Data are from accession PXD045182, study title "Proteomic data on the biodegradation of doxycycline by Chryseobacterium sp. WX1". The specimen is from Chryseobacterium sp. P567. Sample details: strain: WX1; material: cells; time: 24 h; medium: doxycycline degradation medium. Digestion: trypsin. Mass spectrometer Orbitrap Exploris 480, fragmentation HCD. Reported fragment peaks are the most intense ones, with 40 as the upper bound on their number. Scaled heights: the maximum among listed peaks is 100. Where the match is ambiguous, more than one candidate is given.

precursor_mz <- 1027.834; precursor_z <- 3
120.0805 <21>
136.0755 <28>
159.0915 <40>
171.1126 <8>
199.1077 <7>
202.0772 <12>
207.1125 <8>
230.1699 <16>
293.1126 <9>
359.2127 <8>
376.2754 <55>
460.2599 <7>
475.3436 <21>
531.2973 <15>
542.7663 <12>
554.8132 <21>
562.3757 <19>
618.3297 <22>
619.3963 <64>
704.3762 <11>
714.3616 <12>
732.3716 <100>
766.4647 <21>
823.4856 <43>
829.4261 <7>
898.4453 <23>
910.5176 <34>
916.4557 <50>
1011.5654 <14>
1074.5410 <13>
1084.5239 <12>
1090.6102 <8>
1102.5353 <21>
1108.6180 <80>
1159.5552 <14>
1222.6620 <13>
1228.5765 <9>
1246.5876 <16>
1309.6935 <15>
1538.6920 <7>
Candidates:
1) [TMT6plex]-ETASNPSWGSYESFSNPTSGFGSVK[TMT6plex]: 0.99
Formula: C131[13C]8H203N31[15N]2O46
Theoretical neutral mass: 3080.4769 Da
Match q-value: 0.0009
Measured neutral mass: 3080.480 Da
Cleavage: one end was not made by the enzyme
Residues whose order the peaks leave open: Y11-E12, S13-F14
Labelled peaks:
F immonium: 120.0805
Y immonium: 136.0755
W immonium: 159.0915
int. PT-CO: 171.1126
int. PT: 199.1077
tag ion: 230.1699
int. YE: 293.1126
b1: 359.2127
y1: 376.2754
b2: 460.2599
y2: 475.3436
b3: 531.2973
y9^2+: 554.8132
y3: 562.3757
b4: 618.3297
y4: 619.3963
a5: 704.3762
b5-H2O: 714.3616
b5: 732.3716
y5: 766.4647
y6: 823.4856
b6: 829.4261
b7-H2O: 898.4453
y7: 910.5176
b7: 916.4557
y8: 1011.5654
a8: 1074.5410
b8-H2O: 1084.5239
y9-H2O: 1090.6102
b8: 1102.5353
y9: 1108.6180
b9: 1159.5552
y10: 1222.6620
b10-H2O: 1228.5765
b10: 1246.5876
y11: 1309.6935
b12: 1538.6920